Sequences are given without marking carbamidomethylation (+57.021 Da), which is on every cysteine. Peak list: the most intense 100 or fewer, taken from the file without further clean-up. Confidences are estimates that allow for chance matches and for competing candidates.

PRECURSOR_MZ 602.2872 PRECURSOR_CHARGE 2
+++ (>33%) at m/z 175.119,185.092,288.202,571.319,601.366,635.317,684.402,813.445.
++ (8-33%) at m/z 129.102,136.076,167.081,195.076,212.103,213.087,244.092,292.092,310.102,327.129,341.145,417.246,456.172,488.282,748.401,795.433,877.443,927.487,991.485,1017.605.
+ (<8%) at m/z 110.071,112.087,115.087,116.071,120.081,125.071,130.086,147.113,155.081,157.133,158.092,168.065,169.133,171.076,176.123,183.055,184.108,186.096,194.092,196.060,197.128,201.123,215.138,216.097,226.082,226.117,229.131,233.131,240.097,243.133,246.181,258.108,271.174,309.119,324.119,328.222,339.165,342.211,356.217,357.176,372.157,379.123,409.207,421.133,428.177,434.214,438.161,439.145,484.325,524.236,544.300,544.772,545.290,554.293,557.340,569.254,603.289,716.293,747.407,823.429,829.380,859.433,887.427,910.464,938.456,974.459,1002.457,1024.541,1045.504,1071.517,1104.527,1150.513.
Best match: DPNEIM[Oxidation]AEIR
How sure: very strong, 99%
Elemental formula: C49H82N14O19S
Error: -0.2 ppm
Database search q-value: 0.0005
Neutral mass: 1202.560 Da
Annotated peaks: R-NH3 immonium = 112.09; y1-NH3 = 158.09; y1 = 175.12; y1 M+1 = 176.12; PN-CO internal = 184.11; a2 = 185.09; a2 M+1 = 186.10; b2-H2O = 195.08; PN internal = 212.10; b2 = 213.09; EI-CO internal = 215.14; NE-CO internal = 216.10; NE-H2O internal = 226.08; EI internal = 243.13; NE internal = 244.09; y2-NH3 = 271.17; y2 = 288.20; b3-H2O = 309.12; b3-NH3 = 310.10; b3 = 327.13; NEI-H2O internal = 339.17; PNE internal = 341.15; NEI internal = 357.18; y3 = 417.25; a4 = 428.18; b4-H2O = 438.16; b4-NH3 = 439.15; b4 = 456.17; y4 = 488.28; y9++ = 544.77; b5 = 569.25; y5-CH4SO = 571.32; y5 = 635.32; y6-CH4SO = 684.40; b6 = 716.29; y6 = 748.40; y7-CH4SO = 813.45; y7-H2O = 859.43; y7 = 877.44; y8-CH4SO = 927.49; y8-NH3 = 974.46; y8 = 991.49; y9-CH4SO = 1024.54; y9-NH3 = 1071.52

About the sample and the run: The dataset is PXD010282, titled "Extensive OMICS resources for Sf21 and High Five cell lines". The study's record names Spodoptera frugiperda and Trichoplusia ni. Recorded for this sample: strain: Sf21; material: cells; extract: tryptic peptides, high pH reversed-phase prefractionated; method: MaxQuant Andromeda peak list, HCD FTMS. Digestion: trypsin. Processing: isotope clusters collapsed and converted to charge 1; other peaks left as measured.